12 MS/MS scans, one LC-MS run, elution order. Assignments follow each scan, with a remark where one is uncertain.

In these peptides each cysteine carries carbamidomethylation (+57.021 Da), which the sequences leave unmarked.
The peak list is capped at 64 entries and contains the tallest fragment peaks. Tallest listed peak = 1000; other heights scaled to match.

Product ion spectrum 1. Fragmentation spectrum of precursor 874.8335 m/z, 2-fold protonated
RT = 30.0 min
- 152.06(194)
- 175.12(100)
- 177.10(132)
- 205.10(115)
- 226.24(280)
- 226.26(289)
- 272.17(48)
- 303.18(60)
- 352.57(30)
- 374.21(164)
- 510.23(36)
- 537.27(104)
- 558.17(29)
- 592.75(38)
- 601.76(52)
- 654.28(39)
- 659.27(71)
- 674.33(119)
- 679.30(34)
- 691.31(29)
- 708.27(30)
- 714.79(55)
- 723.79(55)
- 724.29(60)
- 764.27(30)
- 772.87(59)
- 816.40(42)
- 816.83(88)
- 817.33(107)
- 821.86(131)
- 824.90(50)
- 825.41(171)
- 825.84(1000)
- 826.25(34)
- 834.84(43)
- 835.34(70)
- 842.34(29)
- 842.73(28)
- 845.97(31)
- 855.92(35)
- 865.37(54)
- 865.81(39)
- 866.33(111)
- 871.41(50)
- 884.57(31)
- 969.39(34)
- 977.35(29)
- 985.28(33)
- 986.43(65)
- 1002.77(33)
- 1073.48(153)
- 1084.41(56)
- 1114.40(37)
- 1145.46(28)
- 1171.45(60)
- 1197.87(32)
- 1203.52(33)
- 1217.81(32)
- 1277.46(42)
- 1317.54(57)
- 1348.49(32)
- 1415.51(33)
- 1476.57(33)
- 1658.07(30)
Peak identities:
y1 175.12
a2 177.10
b2 205.10
y2 303.18
y3 374.21
y4 537.27
y10-H3PO4 2+ 601.76
y11-H3PO4 2+ 659.27
y5 674.33
y11 2+ 708.27
y12-H3PO4 2+ 723.79
y12-H3PO4 2+ isotope 724.29
y12-NH3 2+ 764.27
parent-H3PO4 2+ 825.84
parent-H2O 2+ 865.81
parent-NH3 2+ 866.33
y7-H3PO4 871.41
y7 969.39
b9-H3PO4 977.35
y8-H3PO4 986.43
y9-H3PO4 1073.48
y8 1084.41
b10-H3PO4 1114.40
y9 1171.45
b11-H3PO4 1277.46
y11-H3PO4 1317.54
b12-H3PO4 1348.49
y11 1415.51
b13-H3PO4 1476.57
Assignment: GFEDESDS(ph)QHYAQR
Certainty: 99%
Theoretical neutral mass: 1747.6475 Da; Backbone bonds with an ion: 10 of 13; Neutral mass: 1747.652 Da

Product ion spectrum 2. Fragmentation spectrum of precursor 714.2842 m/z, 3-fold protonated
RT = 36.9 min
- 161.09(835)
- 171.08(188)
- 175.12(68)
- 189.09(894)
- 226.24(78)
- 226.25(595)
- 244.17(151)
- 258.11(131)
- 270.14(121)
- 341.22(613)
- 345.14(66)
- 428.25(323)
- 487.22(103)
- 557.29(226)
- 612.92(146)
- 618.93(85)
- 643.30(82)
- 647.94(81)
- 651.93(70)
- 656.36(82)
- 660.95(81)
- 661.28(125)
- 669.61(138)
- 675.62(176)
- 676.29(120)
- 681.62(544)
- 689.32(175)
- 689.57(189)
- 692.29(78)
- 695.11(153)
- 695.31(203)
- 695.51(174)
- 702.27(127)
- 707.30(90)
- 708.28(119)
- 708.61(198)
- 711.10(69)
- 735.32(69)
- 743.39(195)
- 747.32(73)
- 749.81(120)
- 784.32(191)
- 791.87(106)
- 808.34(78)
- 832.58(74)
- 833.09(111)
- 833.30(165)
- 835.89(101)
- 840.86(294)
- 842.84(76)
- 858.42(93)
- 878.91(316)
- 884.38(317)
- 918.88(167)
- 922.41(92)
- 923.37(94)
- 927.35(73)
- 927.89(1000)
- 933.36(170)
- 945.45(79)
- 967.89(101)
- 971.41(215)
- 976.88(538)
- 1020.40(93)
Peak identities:
a2 161.09
b2-H2O 171.08
b2 189.09
y2 244.17
b3-H2O 258.11
y5-H2O 2+ 270.14
y3 341.22
b4-H2O 345.14
y4 428.25
y5 557.29
y12-H3PO4 2+ 643.30
y6 656.36
parent-H3PO4 3+ 681.62
y12 2+ 692.29
parent-H2O 3+ 708.28
parent-NH3 3+ 708.61
y7 743.39
y13 2+ 749.81
y14-H3PO4 2+ 784.32
y14 2+ 833.30
y15-H3PO4 2+ 840.86
y8 858.42
y16-H3PO4 2+ 884.38
y17-H3PO4 2+ 927.89
y16 2+ 933.36
y9 945.45
y18-H3PO4 2+ 971.41
y17 2+ 976.88
y18 2+ 1020.40
Assignment: TSSSLS(ph)DRS(ph)DSDSVESPPK
Certainty: 90%
Alternative assignments: TSSSLS(ph)DRSDS(ph)DSVESPPK (confidence 5%)
Positional isomers that this scan does not fully resolve.
Theoretical neutral mass: 2139.8246 Da; Backbone bonds with an ion: 14 of 18; Neutral mass: 2139.831 Da

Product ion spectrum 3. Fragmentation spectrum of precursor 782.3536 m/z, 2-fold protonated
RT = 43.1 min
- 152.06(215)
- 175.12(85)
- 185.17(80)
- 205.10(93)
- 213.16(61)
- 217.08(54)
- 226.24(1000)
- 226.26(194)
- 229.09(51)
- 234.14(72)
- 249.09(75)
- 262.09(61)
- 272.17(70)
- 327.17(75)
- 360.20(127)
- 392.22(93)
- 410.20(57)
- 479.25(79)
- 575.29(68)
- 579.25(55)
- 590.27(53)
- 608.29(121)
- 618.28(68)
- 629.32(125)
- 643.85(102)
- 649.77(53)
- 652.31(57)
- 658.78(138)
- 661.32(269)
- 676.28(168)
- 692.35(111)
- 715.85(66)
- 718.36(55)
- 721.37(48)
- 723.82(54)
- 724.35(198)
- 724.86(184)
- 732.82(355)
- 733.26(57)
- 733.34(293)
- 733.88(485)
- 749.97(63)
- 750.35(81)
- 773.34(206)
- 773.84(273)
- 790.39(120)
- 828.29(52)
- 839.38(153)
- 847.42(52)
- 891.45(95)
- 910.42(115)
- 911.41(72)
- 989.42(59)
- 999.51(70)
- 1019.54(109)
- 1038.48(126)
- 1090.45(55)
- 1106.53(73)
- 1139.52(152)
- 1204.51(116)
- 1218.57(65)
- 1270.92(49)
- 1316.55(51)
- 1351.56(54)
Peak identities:
a2 185.17
b2 213.16
y2 234.14
b3 360.20
y4 392.22
y5 479.25
b5 575.29
y6-H2O 590.27
y6 608.29
y12 2+ 676.28
y7 721.37
y13-H2O 2+ 723.82
y13 2+ 732.82
parent-H2O 2+ 773.34
parent-NH3 2+ 773.84
y8-H3PO4 790.39
y9-H3PO4 891.45
y9 989.42
y10 1090.45
y11-H3PO4 1106.53
y11 1204.51
y12 1351.56
Assignment: VLM(ox)NTTS(ph)IESSASK
Certainty: 80%
Alternative assignments: VLM(ox)NTT(ph)SIESSASK (confidence 15%)
Positional isomers that this scan does not fully resolve.
Neutral mass: 1562.693 Da

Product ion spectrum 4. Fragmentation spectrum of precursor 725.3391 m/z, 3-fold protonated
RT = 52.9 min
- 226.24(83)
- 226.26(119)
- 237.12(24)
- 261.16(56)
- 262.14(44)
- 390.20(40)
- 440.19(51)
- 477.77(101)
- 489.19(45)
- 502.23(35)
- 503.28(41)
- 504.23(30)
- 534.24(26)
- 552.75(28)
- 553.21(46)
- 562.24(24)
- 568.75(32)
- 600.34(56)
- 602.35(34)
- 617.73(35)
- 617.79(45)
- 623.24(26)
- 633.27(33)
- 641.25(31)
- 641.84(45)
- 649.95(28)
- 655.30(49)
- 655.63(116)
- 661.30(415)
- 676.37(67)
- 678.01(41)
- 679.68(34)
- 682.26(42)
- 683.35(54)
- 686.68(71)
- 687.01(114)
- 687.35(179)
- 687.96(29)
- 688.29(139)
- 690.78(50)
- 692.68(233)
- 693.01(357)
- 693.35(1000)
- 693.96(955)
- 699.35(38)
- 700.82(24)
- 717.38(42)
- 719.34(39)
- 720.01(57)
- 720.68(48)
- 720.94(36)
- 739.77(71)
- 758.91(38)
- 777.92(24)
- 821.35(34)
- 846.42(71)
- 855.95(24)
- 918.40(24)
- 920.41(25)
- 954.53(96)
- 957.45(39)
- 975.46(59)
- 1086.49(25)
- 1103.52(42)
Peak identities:
y2 261.16
y3 390.20
y8 2+ 477.77
y4 503.28
y5 600.34
b6-H2O 623.24
b6 641.25
parent-H3PO4 3+ 692.68
parent-H3PO4 3+ isotope 693.01
parent-H2O 3+ 719.34
b8-H2O 821.35
b9-H2O 920.41
y8 954.53
Assignment: (ac)-ASDSHTPTVTT(ph)PEKPLENK
Certainty: 60%
Alternative assignments: (ac)-ASDSHTPTVT(ph)TPEKPLENK (confidence 15%); (ac)-ASDSHTPT(ph)VTTPEKPLENK (confidence 5%); anything else (confidence 20%)
Positional isomers that this scan does not fully resolve.
Protein's organism: Arabidopsis thaliana; Neutral mass: 2172.995 Da

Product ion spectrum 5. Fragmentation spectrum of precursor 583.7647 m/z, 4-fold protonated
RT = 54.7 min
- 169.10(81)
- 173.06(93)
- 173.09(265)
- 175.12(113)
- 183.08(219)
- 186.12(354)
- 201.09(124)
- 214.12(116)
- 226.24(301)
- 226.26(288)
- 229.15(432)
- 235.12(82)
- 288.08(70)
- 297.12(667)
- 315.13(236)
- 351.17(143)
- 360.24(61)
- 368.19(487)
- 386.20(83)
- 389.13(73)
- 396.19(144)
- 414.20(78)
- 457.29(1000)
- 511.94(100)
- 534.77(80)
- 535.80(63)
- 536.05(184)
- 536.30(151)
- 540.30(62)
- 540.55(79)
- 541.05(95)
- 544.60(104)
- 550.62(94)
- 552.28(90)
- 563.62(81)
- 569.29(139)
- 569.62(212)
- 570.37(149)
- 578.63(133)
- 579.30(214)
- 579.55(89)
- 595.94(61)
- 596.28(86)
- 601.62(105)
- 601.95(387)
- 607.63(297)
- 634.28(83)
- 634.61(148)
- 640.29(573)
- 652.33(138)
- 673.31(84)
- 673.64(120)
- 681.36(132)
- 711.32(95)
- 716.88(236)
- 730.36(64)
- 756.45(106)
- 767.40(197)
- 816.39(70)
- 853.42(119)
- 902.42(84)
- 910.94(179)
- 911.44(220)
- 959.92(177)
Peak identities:
int DG 173.06
a2 173.09
y1 175.12
b2-H2O 183.08
int GK 186.12
b2 201.09
int NV 214.12
y4 2+ 229.15
int DGD 288.08
b3-H2O 297.12
b3 315.13
y3 360.24
a4 386.20
int DGDT 389.13
b4-H2O 396.19
b4 414.20
y4 457.29
y14 3+ 544.60
y5 570.37
y16 3+ 601.95
y17 3+ 640.29
y18 3+ 673.31
y18 3+ isotope 673.64
y12-H3PO4 2+ 681.36
y19 3+ 711.32
y13-H3PO4 2+ 716.88
y6 756.45
y14-H3PO4 2+ 767.40
y14 2+ 816.39
y16-H3PO4 2+ 853.42
y16 2+ 902.42
y17-H3PO4 2+ 910.94
y17-H3PO4 2+ isotope 911.44
y17 2+ 959.92
Assignment: EANVDGDTAS(ph)QHEAAWLPGKR
Certainty: 99%
Theoretical neutral mass: 2331.0281 Da; Backbone bonds with an ion: 10 of 20; Neutral mass: 2331.030 Da

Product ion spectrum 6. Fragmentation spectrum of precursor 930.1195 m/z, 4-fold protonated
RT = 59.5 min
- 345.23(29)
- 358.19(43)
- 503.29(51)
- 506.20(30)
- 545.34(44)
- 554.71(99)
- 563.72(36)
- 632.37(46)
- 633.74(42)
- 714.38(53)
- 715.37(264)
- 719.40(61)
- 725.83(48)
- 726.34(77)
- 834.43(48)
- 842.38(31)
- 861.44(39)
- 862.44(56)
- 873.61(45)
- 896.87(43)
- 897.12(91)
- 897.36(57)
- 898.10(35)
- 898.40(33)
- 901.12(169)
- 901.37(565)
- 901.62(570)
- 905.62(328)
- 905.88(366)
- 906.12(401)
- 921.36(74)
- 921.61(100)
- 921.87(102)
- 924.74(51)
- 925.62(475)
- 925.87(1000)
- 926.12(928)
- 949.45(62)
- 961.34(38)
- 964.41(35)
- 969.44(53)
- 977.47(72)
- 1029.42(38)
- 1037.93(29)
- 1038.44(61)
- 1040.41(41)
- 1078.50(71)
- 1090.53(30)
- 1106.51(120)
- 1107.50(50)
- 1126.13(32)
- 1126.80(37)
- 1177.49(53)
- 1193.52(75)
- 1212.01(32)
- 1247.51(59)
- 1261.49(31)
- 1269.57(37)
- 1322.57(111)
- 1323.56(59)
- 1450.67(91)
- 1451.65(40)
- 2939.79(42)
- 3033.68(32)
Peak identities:
y3 345.23
b8 2+ 506.20
y5 545.34
b9-H2O 2+ 554.71
b9 2+ 563.72
y6 632.37
b11-H3PO4 2+ 633.74
y7 719.40
y13 2+ 725.83
y13 2+ isotope 726.34
y8 834.43
parent-H3PO4 4+ 905.62
parent-H3PO4 4+ isotope 905.88
parent-H3PO4 4+ 2nd isotope 906.12
parent-H2O 4+ 925.62
parent-NH3 4+ 925.87
parent-NH3 4+ isotope 926.12
y9 949.45
y17 2+ 969.44
y10 1078.50
y21 2+ 1177.49
y11 1193.52
y22-H3PO4 2+ 1212.01
y23-H3PO4 2+ 1247.51
y12 1322.57
y13 1450.67
Assignment: ENKEDEEHDAS(ph)GDEDEQMVKEDEDDSSSLGLR
Certainty: 90%
Theoretical neutral mass: 3716.4429 Da; Backbone bonds with an ion: 14 of 31; Neutral mass: 3716.449 Da

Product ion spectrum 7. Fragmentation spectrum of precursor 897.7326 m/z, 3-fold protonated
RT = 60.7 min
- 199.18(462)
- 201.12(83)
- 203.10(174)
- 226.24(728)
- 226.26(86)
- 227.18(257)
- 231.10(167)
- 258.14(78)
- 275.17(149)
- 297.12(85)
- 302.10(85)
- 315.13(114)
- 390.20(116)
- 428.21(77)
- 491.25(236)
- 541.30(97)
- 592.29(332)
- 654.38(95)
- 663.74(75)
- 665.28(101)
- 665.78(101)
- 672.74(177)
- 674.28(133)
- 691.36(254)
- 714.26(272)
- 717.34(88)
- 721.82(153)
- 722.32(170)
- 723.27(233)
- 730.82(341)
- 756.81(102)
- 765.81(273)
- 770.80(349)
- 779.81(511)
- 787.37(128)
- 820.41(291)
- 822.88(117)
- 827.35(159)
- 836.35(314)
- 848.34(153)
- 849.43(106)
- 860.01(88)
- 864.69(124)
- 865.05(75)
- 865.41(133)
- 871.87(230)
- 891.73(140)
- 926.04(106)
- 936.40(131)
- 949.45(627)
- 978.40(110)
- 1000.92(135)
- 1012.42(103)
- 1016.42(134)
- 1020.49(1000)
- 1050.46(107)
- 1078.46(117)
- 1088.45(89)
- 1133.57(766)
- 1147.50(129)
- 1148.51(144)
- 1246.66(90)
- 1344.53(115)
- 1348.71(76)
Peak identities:
int II-CO 199.18
int VT 201.12
a2 203.10
int II 227.18
b2 231.10
y2-NH3 258.14
y2 275.17
y3 390.20
y4 491.25
y5 592.29
b11-H2O 2+ 663.74
b11 2+ 672.74
b12-H3PO4 2+ 674.28
y6 691.36
b12-H2O 2+ 714.26
b6 717.34
b12 2+ 723.27
b13-H3PO4 2+ 730.82
b13-H2O 2+ 770.80
b13 2+ 779.81
b14-H3PO4 2+ 787.37
y7 820.41
b15-H3PO4 2+ 822.88
b14-H2O 2+ 827.35
b14 2+ 836.35
b15 2+ 871.87
parent-H2O 3+ 891.73
b16 2+ 936.40
y8 949.45
b17 2+ 1000.92
y9 1020.49
b18 2+ 1050.46
y10 1133.57
y11 1246.66
Assignment: TEDKDKDT(ph)DTDTIIAEEVTTDQK
Certainty: 55%
Alternative assignments: TEDKDKDTDT(ph)DTIIAEEVTTDQK (confidence 40%)
Positional isomers that this scan does not fully resolve.
Neutral mass: 2690.176 Da

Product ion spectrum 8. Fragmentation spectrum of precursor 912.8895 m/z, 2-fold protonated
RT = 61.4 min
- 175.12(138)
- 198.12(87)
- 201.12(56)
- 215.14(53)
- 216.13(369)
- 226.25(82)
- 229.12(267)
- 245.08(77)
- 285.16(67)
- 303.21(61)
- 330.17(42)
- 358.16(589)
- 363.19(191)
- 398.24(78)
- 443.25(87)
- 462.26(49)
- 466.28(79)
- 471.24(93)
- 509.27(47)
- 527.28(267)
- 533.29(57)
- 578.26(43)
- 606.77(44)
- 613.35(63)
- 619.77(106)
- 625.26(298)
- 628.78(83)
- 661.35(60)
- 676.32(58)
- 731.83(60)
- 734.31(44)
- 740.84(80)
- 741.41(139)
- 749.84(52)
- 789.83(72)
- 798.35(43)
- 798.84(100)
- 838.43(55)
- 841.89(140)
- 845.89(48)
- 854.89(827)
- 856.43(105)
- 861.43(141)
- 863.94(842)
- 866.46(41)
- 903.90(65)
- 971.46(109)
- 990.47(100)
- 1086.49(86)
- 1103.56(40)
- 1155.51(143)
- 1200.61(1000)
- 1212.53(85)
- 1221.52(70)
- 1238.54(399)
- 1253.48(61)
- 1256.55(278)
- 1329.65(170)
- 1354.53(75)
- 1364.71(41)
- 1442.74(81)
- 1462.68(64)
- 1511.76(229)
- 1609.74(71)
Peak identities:
y1 175.12
a2 201.12
b2 229.12
y2 303.21
a3 330.17
b3 358.16
a4 443.25
y3 466.28
b4 471.24
y9-H3PO4 2+ 578.26
y4 613.35
y10-H3PO4 2+ 628.78
y11 2+ 734.31
y5 741.41
y12-H3PO4 2+ 749.84
y12-H2O 2+ 789.83
y12 2+ 798.84
y6 856.43
y7 971.46
y8 1086.49
y9-H3PO4 1155.51
y9 1253.48
y10-H3PO4 1256.55
y10 1354.53
Assignment: LDEITS(ph)DDDQFYKR
Certainty: 99%
Theoretical neutral mass: 1823.7615 Da; Backbone bonds with an ion: 12 of 13; Neutral mass: 1823.764 Da

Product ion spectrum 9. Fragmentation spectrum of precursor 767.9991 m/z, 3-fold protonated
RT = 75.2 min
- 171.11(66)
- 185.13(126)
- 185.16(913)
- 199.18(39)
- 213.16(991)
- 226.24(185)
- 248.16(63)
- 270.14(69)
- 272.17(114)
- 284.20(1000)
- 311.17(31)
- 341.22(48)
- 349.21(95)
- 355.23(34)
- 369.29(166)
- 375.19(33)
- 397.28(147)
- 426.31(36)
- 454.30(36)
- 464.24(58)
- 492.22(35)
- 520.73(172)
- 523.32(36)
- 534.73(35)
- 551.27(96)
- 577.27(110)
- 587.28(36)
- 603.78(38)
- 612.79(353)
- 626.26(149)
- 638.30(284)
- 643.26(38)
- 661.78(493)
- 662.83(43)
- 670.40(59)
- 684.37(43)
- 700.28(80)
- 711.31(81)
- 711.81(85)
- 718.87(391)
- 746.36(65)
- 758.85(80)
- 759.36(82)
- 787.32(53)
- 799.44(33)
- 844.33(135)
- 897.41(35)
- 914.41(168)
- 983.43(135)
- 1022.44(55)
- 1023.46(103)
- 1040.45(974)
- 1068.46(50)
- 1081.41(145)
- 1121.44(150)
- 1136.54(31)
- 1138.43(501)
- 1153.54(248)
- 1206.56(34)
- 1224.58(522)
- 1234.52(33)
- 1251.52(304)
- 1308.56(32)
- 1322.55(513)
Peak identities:
b3-H2O 270.14
y2 272.17
b4 375.19
y5 643.26
y6 700.28
y8-H3PO4 746.36
y7 787.32
y8 844.33
y11-H3PO4 1023.46
b10 1068.46
y11 1121.44
y12-H3PO4 1136.54
y12 1234.52
Assignment: SSLSSSYNNQIGGYGSGFGS(ph)PR
Certainty: 90%
Theoretical neutral mass: 2300.9699 Da; Backbone bonds with an ion: 8 of 21; Neutral mass: 2300.975 Da

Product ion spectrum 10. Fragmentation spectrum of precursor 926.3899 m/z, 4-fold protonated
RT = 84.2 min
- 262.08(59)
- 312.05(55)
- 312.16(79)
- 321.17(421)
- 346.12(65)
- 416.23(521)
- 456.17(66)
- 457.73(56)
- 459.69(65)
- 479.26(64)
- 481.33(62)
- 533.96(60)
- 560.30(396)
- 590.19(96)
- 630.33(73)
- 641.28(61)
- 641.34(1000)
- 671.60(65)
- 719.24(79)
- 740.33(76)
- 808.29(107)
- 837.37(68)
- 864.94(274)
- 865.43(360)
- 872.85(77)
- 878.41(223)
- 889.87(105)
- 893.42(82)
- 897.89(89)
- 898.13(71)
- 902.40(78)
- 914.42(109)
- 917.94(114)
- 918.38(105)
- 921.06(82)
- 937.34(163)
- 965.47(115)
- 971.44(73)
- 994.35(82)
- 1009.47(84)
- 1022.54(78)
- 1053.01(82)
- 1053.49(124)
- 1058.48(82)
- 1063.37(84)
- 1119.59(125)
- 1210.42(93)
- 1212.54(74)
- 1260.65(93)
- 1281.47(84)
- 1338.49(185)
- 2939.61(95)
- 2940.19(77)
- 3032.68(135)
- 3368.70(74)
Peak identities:
int PVD 312.16
y6 2+ 321.17
b3 346.12
y4 416.23
int PPGNI 479.26
y11 2+ 560.30
b5 590.19
y13-H3PO4 2+ 630.33
y6 641.34
b6-H2O 719.24
b7 808.29
y18-H3PO4 2+ 864.94
b8 937.34
y20-H3PO4 2+ 965.47
b9 994.35
y10 1022.54
b10-H2O 1063.37
y11 1119.59
b11 1210.42
b12 1281.47
b13 1338.49
Assignment: TEDEDFAEGSEAGYSSSNPVDSAAS(ph)PPGNIPQPSGR
Certainty: 85%
Alternative assignments: anything else (confidence 15%)
Theoretical neutral mass: 3701.5279 Da; Backbone bonds with an ion: 12 of 35; Neutral mass: 3701.530 Da

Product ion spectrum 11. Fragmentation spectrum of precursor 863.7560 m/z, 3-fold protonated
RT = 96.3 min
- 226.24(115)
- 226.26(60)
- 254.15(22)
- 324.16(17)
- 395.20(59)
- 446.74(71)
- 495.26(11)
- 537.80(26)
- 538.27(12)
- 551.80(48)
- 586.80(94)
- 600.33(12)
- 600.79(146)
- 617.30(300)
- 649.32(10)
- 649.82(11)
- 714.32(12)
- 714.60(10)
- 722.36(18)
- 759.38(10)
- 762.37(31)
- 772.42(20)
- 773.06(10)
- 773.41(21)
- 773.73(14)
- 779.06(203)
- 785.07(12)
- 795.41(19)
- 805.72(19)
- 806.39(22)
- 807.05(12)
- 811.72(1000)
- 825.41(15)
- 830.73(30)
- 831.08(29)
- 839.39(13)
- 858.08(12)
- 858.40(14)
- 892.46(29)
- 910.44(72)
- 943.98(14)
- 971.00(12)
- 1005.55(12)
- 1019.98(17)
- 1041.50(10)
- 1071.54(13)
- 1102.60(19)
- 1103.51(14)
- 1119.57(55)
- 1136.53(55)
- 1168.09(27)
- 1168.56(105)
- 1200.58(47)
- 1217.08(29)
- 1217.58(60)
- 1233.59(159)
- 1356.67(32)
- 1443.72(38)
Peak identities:
b3 254.15
int PPE 324.16
y3 395.20
y11 2+ 617.30
y6 714.32
y13 2+ 722.36
y22 3+ 811.72
parent-NH3 3+ 858.08
y8 910.44
y21-H3PO4 2+ 1119.57
y10 1136.53
y22-H3PO4 2+ 1168.09
y21 2+ 1168.56
y22 2+ 1217.08
y22 2+ isotope 1217.58
y11 1233.59
b13 1356.67
y13 1443.72
Assignment: GVPPASNSRLS(ph)PLPPEPVGFDYGR
Certainty: 45%
Alternative assignments: GVPPAS(ph)NSRLSPLPPEPVGFDYGR (confidence 35%); GVPPASNS(ph)RLSPLPPEPVGFDYGR (confidence 5%)
Positional isomers that this scan does not fully resolve.
Neutral mass: 2588.246 Da

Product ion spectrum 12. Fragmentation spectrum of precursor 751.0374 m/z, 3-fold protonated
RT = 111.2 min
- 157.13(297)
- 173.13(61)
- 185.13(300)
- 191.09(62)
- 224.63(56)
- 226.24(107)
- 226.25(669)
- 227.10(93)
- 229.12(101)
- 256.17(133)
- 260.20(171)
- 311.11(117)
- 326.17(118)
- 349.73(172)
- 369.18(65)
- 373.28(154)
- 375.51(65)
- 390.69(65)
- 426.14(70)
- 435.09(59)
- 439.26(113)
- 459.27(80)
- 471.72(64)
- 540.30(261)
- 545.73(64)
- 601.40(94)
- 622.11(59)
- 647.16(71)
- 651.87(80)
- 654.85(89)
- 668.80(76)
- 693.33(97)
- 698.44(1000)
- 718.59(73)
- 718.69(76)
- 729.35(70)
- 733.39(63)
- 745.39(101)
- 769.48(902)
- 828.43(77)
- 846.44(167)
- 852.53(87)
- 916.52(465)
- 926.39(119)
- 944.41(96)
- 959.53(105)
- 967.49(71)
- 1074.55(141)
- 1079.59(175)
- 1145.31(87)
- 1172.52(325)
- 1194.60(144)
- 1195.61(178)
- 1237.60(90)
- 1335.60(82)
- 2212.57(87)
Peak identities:
a2 157.13
b2 185.13
int PE 227.10
int LD 229.12
b3 256.17
y2 260.20
int YM(ox) 311.11
int PEV 326.17
y6 2+ 349.73
y3 373.28
int DYM(ox) 426.14
int PEVL 439.26
y9 2+ 540.30
y5 601.40
y6 698.44
y13 2+ 733.39
b8-H3PO4 745.39
y7 769.48
b9-H3PO4 846.44
y8 916.52
b9-H2O 926.39
b9 944.41
b10-H3PO4 959.53
b11-H3PO4 1074.55
y9 1079.59
b11 1172.52
y10 1194.60
y10 isotope 1195.61
b12-H3PO4 1237.60
b12 1335.60
Assignment: ALAYS(ph)TVGTLDYM(ox)APEVLLK
Certainty: 65%
Alternative assignments: ALAYST(ph)VGTLDYM(ox)APEVLLK (confidence 35%)
Positional isomers that this scan does not fully resolve.
Neutral mass: 2250.090 Da

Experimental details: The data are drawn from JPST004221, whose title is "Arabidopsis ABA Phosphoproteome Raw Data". The sample material stems from Arabidopsis thaliana. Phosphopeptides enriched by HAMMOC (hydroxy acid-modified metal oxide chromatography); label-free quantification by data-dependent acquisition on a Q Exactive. Recorded for this sample: strain: Col-0; genotype: wild type; material: root; treatment: abscisic acid (ABA); dose: 50 µM; time: 0 min; extract: phosphopeptide enrichment (HAMMOC). Digestion: trypsin. Data were collected with HCD fragmentation on Q Exactive.